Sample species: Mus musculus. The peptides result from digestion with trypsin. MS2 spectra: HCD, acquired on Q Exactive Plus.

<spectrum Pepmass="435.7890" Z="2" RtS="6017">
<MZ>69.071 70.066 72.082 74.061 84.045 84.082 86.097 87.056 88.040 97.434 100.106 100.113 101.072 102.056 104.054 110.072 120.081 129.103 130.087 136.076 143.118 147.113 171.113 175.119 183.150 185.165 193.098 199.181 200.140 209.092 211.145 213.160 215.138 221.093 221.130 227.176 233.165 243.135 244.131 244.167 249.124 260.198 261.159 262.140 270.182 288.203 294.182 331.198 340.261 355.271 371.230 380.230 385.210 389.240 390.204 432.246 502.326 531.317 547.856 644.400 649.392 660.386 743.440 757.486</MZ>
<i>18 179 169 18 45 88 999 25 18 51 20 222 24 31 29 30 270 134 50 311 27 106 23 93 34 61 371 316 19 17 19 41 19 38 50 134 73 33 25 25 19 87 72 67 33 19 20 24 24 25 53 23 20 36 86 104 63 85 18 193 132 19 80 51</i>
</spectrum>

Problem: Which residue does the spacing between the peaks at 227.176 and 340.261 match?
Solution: Observed 113.085, residue mass 113.084, matched to leucine or isoleucine (L/I).

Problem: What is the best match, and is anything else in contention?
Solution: LLLVGIDK (0.99)

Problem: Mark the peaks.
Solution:
72.082	imm V
84.082	imm K-NH3
86.097	imm L/I
88.040	imm D
129.103	y1-H2O+
130.087	y1-NH3+
143.118	internal-GI-CO
147.113	y1+
171.113	internal-GI
185.165	internal-LV-CO
199.181	a2+
213.160	internal-LV
227.176	b2+
244.131	y2-H2O+
262.140	y2+
270.182	internal-LVG
340.261	b3+
385.210	internal-VGID
432.246	y4+
531.317	y5+
644.400	y6+
757.486	y7+